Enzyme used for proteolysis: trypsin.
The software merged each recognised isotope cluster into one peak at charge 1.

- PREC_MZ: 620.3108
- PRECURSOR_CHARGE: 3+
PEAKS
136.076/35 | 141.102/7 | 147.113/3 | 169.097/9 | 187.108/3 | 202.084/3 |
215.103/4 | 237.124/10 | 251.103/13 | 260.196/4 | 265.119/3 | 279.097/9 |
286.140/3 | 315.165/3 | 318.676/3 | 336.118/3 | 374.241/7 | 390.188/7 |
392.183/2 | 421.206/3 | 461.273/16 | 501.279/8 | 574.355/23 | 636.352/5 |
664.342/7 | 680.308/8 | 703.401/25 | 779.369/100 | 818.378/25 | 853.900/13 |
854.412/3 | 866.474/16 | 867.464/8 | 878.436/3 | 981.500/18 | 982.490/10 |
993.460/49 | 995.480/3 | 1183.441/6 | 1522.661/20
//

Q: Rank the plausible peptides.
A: LRGSSYDVDYELSNLK (secure)

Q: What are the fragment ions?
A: immonium Y 136.076; y(1) 147.113; internal-DV-CO 187.108; internal-SN 202.084; internal-DV 215.103; internal-SY 251.103; y(2) 260.196; internal-YD 279.097; internal-LSN 315.165; y(3) 374.241; b(7)++ 390.188; y(4) 461.273; b(5) 501.279; y(5) 574.355; a(6) 636.352; b(6) 664.342; y(6) 703.401; b(7) 779.369; y(7) 866.474; b(8) 878.436; y(8) 981.500; b(9) 993.460

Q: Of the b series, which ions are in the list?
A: b5, b6, b7, b8 and b9.

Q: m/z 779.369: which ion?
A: m/z 779.369 = b(7); the first 7 residues (LRGSSYD), charge 1+.